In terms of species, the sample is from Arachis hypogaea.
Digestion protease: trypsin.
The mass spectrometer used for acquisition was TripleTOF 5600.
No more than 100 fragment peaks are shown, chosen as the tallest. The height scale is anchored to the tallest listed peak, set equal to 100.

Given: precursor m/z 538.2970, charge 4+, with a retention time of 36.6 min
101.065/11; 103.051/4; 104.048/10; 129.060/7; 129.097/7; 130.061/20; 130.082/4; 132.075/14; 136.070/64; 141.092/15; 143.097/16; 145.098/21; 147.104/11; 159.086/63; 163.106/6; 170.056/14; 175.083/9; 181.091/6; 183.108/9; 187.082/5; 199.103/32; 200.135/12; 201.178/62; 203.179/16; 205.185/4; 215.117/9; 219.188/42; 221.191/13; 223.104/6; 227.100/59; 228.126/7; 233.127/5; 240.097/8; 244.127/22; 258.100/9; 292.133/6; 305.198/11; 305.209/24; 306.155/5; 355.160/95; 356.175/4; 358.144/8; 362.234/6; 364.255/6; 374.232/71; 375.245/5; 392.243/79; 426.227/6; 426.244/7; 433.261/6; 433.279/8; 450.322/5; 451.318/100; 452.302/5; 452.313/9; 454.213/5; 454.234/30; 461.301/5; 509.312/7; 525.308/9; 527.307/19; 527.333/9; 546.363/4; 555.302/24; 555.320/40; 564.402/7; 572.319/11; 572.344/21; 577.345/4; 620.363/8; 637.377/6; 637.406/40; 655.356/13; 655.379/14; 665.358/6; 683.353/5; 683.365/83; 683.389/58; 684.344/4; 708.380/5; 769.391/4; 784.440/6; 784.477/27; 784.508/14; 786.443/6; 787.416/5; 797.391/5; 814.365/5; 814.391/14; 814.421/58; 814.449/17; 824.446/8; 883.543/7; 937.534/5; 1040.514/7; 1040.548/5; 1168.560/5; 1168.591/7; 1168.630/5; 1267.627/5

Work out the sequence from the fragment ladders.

Neutral mass 2149.159 Da (precursor m/z 538.2970, 4+).

y ladder, starting at 19.018 for water plus a proton, read from the C-terminus:
y1 451.318: +432.300 = K(+304.21)
y2 637.406: +186.088 = W
y3 784.477: +147.071 = F
y4 883.543: +99.066 = V
What remains between the final y ion and the whole peptide (MH+)? 1266.62 = a gap, not read here

From a start of one proton (1.007), the b ions read from the N-terminal end:
b1 392.243: +391.236 = S with the terminal +304.21
b2 555.302: +163.059 = Y
b3 683.365: +128.063 = Q
b4 814.421: +131.056 = M
b6 1040.514: +226.093 = a gap (could be E + P, in either order)
b7 1168.560: +128.046 = Q
b8 1267.627: +99.067 = V

Partial sequence: (+304.21)-SYQM[226.093 Da]QVVFWK(+304.21).

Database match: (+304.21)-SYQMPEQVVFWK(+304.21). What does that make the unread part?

PE accounts for the 226.093 gap (calc. 226.095).
The whole peptide comes to 2149.149 Da, against 2149.159 measured.

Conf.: secure
Fragment annotation: 355.160 = int PEQ | 358.144 = int MPE | 364.255 = a1 | 392.243 = b1 | 451.318 = y1 | 454.234 = int PEQV | 527.307 = a2 | 555.302 = b2 | 620.363 = y7^2+ | 637.406 = y2 | 655.379 = a3 | 665.358 = b3-H2O | 683.365 = b3 | 784.477 = y3 | 797.391 = b4-NH3 | 814.421 = b4 | 883.543 = y4 | 1040.514 = b6 | 1168.560 = b7 | 1267.627 = b8